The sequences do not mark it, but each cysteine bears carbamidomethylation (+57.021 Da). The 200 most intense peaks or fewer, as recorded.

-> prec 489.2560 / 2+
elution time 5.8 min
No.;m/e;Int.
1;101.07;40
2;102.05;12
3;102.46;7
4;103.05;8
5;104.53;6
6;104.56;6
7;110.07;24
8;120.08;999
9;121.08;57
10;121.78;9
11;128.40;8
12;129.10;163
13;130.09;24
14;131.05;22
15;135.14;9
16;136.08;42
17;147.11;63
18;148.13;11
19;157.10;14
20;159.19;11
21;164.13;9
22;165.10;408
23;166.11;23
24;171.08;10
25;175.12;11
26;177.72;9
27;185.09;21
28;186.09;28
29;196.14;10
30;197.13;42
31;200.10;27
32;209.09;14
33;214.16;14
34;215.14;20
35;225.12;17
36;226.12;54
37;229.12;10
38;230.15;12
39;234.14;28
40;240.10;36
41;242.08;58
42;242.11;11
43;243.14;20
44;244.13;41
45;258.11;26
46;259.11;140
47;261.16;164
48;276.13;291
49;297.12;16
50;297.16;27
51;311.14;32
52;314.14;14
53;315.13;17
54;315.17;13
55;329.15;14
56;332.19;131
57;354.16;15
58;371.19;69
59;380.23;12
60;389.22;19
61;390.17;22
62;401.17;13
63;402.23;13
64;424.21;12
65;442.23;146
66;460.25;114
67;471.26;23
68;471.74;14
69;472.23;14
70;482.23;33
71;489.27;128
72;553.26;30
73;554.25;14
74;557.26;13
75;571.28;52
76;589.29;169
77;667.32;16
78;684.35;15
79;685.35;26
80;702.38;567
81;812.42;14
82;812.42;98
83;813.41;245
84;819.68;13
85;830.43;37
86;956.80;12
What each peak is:
147.11 y1 +K
261.16 y2 +N
332.19 y3 +A
460.25 y4 +Q
589.29 y5 +E
702.38 y6 +L
830.43 y7 +Q
276.13 b2 +FQ
389.22 b3 +L
129.10 y1-H2O
130.09 y1-NH3
244.13 y2-NH3
315.17 y3-NH3
571.28 y5-H2O
685.35 y6-NH3
812.42 y7-H2O
813.41 y7-NH3
259.11 b2-NH3
200.10 int. QA
240.10 int. EQ-H2O
258.11 int. EQ
311.14 int. EQA-H2O
314.14 int. QAN
329.15 int. EQA
371.19 int. QLE
442.23 int. LEQA
101.07 imm. Q
102.05 imm. E
120.08 imm. F
121.08 imm. F iso1
Peptide matches:
* FQLEQANK, probability 99%
PTMs: none; Molecular formula: C43H68N12O14; Share of listed intensity explained: 72%; Bonds covered: 7 of 7; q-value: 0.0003

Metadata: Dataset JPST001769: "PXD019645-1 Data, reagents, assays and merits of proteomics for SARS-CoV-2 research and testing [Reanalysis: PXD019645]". The enzyme used for digestion was trypsin. Mass spectrometer used: Orbitrap Fusion Lumos.